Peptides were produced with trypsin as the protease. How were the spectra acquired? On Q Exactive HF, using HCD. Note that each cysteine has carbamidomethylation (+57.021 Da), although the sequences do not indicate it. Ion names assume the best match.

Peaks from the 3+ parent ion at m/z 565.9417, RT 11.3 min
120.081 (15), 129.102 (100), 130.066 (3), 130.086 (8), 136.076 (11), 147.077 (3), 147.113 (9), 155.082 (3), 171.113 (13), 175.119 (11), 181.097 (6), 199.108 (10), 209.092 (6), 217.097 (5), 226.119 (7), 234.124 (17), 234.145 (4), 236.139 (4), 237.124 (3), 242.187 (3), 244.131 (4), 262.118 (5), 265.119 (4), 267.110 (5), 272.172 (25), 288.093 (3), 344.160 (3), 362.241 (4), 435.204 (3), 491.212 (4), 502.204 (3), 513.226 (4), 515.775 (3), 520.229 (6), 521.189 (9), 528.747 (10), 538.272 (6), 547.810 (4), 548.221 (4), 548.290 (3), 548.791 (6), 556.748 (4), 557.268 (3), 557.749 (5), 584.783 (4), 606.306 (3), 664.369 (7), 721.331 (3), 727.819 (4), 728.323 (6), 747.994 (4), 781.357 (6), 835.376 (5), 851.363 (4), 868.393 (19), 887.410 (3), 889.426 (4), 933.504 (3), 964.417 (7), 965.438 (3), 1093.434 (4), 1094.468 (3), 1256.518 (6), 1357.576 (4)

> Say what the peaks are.
129.102 = y1-18; 130.086 = y1-17; 136.076 = Imm-Y; 147.113 = y1; 234.145 = y2; 242.187 = b2; 362.241 = y3; 606.306 = y5; 721.331 = y6; 727.819 = y12^2+; 728.323 = y12^2+ M+1; 835.376 = y7; 964.417 = y8; 1256.518 = y10; 1357.576 = y11

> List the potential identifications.
IKPTYEENDEDKSK
Probability: 99%
Other contenders: nothing close

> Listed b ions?
b2.

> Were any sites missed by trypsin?
No cut occurred after K12, so the count is 1.

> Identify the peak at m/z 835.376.
m/z 835.376: y7, the last 7 residues (NDEDKSK), charge 1+.

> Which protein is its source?
Antigen 332, DBL-like protein (PF3D7_1149000, Q8IHN4), residues 422 to 435.